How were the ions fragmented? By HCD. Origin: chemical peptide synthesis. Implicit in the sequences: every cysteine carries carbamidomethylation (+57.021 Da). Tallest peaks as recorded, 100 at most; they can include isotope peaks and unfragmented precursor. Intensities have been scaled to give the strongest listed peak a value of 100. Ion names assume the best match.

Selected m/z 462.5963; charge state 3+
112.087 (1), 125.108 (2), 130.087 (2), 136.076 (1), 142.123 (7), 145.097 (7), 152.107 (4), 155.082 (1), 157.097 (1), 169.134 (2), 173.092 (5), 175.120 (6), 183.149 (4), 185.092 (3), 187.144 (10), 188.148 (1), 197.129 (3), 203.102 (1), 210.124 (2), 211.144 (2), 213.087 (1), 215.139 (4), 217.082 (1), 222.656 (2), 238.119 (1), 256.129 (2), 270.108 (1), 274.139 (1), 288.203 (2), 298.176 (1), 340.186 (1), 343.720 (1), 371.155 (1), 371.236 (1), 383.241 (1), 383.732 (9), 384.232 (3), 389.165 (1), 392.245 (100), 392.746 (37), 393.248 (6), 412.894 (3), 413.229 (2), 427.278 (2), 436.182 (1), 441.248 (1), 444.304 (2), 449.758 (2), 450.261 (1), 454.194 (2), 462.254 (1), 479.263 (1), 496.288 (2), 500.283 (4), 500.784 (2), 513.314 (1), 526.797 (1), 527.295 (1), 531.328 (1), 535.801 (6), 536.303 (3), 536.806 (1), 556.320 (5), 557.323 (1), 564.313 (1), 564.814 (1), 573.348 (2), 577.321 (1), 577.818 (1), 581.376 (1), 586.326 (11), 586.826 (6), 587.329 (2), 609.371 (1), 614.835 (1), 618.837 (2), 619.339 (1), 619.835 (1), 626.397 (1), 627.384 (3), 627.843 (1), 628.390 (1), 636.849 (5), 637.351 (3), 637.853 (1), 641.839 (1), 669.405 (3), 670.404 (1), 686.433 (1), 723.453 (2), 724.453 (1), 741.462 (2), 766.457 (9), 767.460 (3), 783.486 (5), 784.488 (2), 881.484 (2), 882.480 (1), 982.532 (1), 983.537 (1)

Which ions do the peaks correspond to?
- immonium R-NH3, 112.09
- int TA-CO, 145.10
- int TA-H2O, 155.08
- int TA, 173.09
- y1, 175.12
- int PI-CO, 183.15
- int DP-CO, 185.09
- a2, 187.14
- a2 isotope, 188.15
- b2-H2O, 197.13
- int TT, 203.10
- int PI, 211.14
- int DP, 213.09
- b2, 215.14
- int TD, 217.08
- y3++, 222.66
- int TTA-H2O, 256.13
- int TTA, 274.14
- y2, 288.20
- b3-H2O, 298.18
- int PIE, 340.19
- y5++, 343.72
- y6-H2O++, 383.24
- y6-NH3++, 383.73
- y6-NH3++ isotope, 384.23
- int TATD, 389.17
- y6++, 392.25
- y6++ isotope, 392.75
- y6++ 2nd isotope, 393.25
- y3-NH3, 427.28
- y7-NH3++, 441.25
- y3, 444.30
- y7++, 449.76
- y7++ isotope, 450.26
- int PIER, 496.29
- y8++, 500.28
- y8++ isotope, 500.78
- y9-H2O++, 526.80
- y9-H2O++ isotope, 527.30
- y9++, 535.80
- y9++ isotope, 536.30
- y9++ 2nd isotope, 536.81
- y4-NH3, 556.32
- y4-NH3 isotope, 557.32
- y4, 573.35
- y10-H2O++, 577.32
- y10-H2O++ isotope, 577.82
- y10++, 586.33
- y10++ isotope, 586.83
- y10++ 2nd isotope, 587.33
- int PIERL, 609.37
- y11-H2O++, 627.84
- y11++, 636.85
- y11++ isotope, 637.35
- y11++ 2nd isotope, 637.85
- y5-NH3, 669.41
- y5-NH3 isotope, 670.40
- y5, 686.43
- y6-NH3, 766.46
- y6-NH3 isotope, 767.46
- y6, 783.49
- y6 isotope, 784.49
- y7-NH3, 881.48
- y7-NH3 isotope, 882.48
- y8-NH3, 982.53
- y8-NH3 isotope, 983.54

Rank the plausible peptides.
LTTATDPIERLR
Certainty: confident

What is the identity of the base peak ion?
The signal at m/z 392.245 corresponds to y6++, namely the last 6 residues (PIERLR), charge 2+.

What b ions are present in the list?
b2.

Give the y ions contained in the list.
y1, y2, y3, y4, y5, y6, y7, y8, y9, y10 and y11.

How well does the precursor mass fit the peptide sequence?
The calculated m/z comes out at 462.5964, for an error of -0.3 ppm.